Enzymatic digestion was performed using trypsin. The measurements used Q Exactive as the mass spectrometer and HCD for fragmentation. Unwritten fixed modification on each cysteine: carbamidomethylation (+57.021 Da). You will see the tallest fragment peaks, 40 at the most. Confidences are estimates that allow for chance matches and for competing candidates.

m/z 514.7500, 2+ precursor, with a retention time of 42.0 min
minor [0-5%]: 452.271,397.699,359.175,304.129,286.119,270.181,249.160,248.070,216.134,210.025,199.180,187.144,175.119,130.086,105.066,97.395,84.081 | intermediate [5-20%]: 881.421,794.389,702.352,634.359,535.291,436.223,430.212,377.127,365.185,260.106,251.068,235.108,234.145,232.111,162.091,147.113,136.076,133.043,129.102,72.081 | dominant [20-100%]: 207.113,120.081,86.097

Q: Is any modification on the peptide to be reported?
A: No, there is none to report.

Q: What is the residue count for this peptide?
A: 9 amino acid residues.

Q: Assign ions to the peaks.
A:
| m/z | ion |
|---|---|
| 72.08 | imm. V |
| 84.08 | imm. K-NH3 |
| 120.08 | imm. F |
| 129.10 | y1-H2O |
| 130.09 | y1-NH3 |
| 133.04 | imm. C(cam) |
| 147.11 | y1 |
| 207.11 | a2 |
| 216.13 | y2-H2O |
| 232.11 | int CV-CO |
| 234.15 | y2 |
| 235.11 | b2 |
| 248.07 | int SC |
| 260.11 | int CV |
| 270.18 | int VVA |
| 359.18 | int CVV |
| 365.19 | y3 |
| 377.13 | b3-H2O |
| 397.70 | y7++ |
| 430.21 | int CVVA |
| 436.22 | y4 |
| 535.29 | y5 |
| 634.36 | y6 |
| 794.39 | y7 |
| 881.42 | y8 |

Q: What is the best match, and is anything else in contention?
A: FSCVVAMSK, confident, 99%

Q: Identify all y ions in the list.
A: y1, y2, y3, y4, y5, y6, y7 and y8.